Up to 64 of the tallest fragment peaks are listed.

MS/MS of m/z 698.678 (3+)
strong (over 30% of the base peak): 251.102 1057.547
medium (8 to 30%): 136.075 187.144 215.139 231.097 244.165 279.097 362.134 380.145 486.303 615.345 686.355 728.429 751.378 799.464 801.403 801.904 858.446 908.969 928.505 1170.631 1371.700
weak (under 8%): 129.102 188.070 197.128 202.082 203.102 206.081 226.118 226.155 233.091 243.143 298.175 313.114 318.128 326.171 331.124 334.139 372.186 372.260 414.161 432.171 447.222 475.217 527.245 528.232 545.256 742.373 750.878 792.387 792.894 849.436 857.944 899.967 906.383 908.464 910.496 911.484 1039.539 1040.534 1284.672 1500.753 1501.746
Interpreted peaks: 251.102 = a2, 1057.547 = y9, 279.097 = b2, 801.904 = y14++ isotope, 187.144 = TL-CO internal, 362.134 = b3-H2O, 801.403 = y14++, 244.165 = y2, 380.145 = b3, 928.505 = y8, 136.075 = imm Y, 799.464 = y7, 615.345 = y5, 215.139 = TL internal, 231.097 = TE internal, 728.429 = y6, 486.303 = y4, 686.355 = y12++, 858.446 = y15++ isotope, 908.969 = y16++ isotope, 751.378 = y13++ isotope, 1371.700 = y12, 1170.631 = y10, 857.944 = y15++, 129.102 = y1-H2O, 908.464 = y16++, 202.082 = SN internal, 1040.534 = y9-NH3, 750.878 = y13++, 372.260 = y3, 1284.672 = y11, 243.143 = NK internal, 1039.539 = y9-H2O, 792.894 = y14-NH3++, 203.102 = TE-CO internal, 475.217 = b4-H2O, 906.383 = b8-H2O, 226.155 = y2-H2O, 197.128 = TL-H2O internal, 849.436 = y15-NH3++, 742.373 = y13-NH3++, 432.171 = TESN internal, 911.484 = y8-NH3, 318.128 = TES internal, 792.387 = y14-H2O++, 910.496 = y8-H2O, 1501.746 = y13 isotope, 1500.753 = y13, 313.114 = ESN-H2O internal, 372.186 = ENK internal, 331.124 = ESN internal
Leading candidate: DYTLTESNIEEALENKPK
Certainty: 0.99
Modifications: none | Elemental formula: C90H144N22O35 | Matched intensity: 92% | Cleavages seen: 15 of 17 | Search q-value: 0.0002 | Order taken from the database: D1-Y2, P17-K18

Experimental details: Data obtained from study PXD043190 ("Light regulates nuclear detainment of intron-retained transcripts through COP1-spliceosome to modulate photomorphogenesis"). The sample comes from Arabidopsis thaliana. Conditions of this sample: genotype: DCS3 overexpression (HA tag); treatment: immunoprecipitation bait DCS3 (HA tag). Protein digestion was performed with trypsin. The spectra come from Orbitrap Fusion, and fragmentation was by HCD.